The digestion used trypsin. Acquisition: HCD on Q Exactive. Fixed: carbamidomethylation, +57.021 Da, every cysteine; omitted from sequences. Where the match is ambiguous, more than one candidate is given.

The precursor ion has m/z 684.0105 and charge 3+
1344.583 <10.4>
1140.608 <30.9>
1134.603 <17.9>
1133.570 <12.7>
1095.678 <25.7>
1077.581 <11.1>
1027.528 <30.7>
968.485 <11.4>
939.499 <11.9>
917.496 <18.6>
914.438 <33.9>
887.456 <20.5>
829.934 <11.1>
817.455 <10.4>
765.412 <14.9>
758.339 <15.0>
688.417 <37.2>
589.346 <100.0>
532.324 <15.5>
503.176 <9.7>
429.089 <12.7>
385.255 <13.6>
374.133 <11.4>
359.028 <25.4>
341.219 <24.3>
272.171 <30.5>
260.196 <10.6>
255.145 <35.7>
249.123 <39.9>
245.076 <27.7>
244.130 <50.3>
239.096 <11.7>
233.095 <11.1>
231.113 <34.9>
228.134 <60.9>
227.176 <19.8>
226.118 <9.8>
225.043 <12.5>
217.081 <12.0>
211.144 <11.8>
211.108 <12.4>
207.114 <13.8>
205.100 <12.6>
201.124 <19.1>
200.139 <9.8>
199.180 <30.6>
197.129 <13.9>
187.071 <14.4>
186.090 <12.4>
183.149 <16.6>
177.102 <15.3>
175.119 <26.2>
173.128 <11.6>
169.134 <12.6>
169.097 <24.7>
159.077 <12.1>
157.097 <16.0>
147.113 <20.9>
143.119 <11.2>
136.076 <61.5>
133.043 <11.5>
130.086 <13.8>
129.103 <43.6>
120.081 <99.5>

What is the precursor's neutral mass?
The calculation (m/z − 1.00728) × 3 returns 2049.010 Da.

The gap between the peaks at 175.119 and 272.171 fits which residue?
Between the peaks lies a gap of 97.052, matching proline (P), for which the residue mass is 97.053.

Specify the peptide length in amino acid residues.
The peptide is 17 residues long.

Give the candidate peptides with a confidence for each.
EFDEVRPISCEVGFLPR
Assignment confidence: 0.99

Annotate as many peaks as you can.
m/z 120.081: imm(F)
m/z 133.043: imm(C(cam))
m/z 175.119: y1
m/z 249.123: a2
m/z 255.145: y2-NH3
m/z 272.171: y2
m/z 374.133: b3-H2O
m/z 385.255: y3
m/z 503.176: b4-H2O
m/z 532.324: y4
m/z 589.346: y5
m/z 688.417: y6
m/z 758.339: b6-H2O
m/z 765.412: y13 2+
m/z 817.455: y7
m/z 829.934: y14 2+
m/z 887.456: y15 2+
m/z 968.485: b8-H2O
m/z 1344.583: b11-H2O

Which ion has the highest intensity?
The ion observed at m/z 589.346 is y5. It represents the last 5 residues (GFLPR), charge 1+.

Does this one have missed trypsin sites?
Zero missed sites.

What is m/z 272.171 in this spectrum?
The identity of the m/z 272.171 peak is y2: the last 2 residues (PR), charge 1+.